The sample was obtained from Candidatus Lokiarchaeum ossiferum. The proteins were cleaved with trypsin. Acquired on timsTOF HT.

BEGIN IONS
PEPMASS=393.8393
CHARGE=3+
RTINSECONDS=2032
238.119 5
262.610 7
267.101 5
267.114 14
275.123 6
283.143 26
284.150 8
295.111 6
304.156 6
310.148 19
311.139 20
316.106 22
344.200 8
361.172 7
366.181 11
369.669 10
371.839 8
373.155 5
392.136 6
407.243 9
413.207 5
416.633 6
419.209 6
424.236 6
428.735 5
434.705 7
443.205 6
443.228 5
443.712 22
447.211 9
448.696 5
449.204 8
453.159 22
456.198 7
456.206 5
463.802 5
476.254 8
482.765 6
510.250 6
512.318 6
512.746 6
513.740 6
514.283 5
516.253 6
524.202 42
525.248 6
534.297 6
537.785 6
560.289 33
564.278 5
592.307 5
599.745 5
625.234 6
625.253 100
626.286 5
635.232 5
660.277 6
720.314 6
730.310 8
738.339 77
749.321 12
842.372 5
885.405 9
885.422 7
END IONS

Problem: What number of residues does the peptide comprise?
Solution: 9 residues long.

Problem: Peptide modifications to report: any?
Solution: Modified: yes (carbamidomethylation on C9).

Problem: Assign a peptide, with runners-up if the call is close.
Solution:
- MYFLTAHHC[Carbamidomethyl], 99%

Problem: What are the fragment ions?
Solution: 262.61 -> y4++ | 267.11 -> a2 | 275.12 -> internal HH | 283.14 -> internal YF-CO | 295.11 -> b2 | 311.14 -> internal YF | 316.11 -> y2 | 369.67 -> y6++ | 443.21 -> y7++ | 447.21 -> internal TAHH | 453.16 -> y3 | 524.20 -> y4 | 625.25 -> y5 | 720.31 -> y6-H2O | 738.34 -> y6 | 885.41 -> y7

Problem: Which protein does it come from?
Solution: Protease 1 (P15636, Achromobacter lyticus), residues 255 to 263.

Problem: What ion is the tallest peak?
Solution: Identity of m/z 625.253: y5 - the last 5 residues (TAHHC), charge 1+.

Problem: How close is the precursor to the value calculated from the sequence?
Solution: Against the calculated m/z of 393.8407, the error is -3.4 ppm.

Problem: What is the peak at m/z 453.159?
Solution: Ion y3 is the peak at m/z 453.159: the last 3 residues (HHC), charge 1+.